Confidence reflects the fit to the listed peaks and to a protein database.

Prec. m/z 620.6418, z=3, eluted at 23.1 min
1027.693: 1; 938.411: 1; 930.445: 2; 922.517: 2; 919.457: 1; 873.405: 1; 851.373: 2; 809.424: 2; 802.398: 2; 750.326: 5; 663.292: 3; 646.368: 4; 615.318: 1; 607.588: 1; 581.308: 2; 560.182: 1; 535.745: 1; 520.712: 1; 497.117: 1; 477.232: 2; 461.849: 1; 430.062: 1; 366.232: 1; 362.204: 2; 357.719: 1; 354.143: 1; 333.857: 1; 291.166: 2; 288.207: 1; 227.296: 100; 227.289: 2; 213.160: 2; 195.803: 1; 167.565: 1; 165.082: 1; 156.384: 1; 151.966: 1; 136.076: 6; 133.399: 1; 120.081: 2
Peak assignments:
imm. Y 136.076
y8 750.326
b6 646.368
y7 663.292
y4 362.204
b8 922.517
y9 851.373
y3 291.166
y5 477.232
y10 938.411
Peptide call: IPAHQVLYSTSGEN[Deamidated]ASGK (confidence 90%)
Mods: deamidation on N14; Matched intensity: 17%; Bond coverage: 8 of 17; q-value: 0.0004; Protein: Myoferlin (MYOF, Q9NZM1); Protein's organism: Homo sapiens; Residues whose order the peaks leave open: I1-V6, L7-Y8, G12-E13, S16-K18

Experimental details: Material from Homo sapiens was analysed. The peptides come from proteins digested with trypsin. How were the spectra acquired? On Orbitrap Exploris 480, using HCD.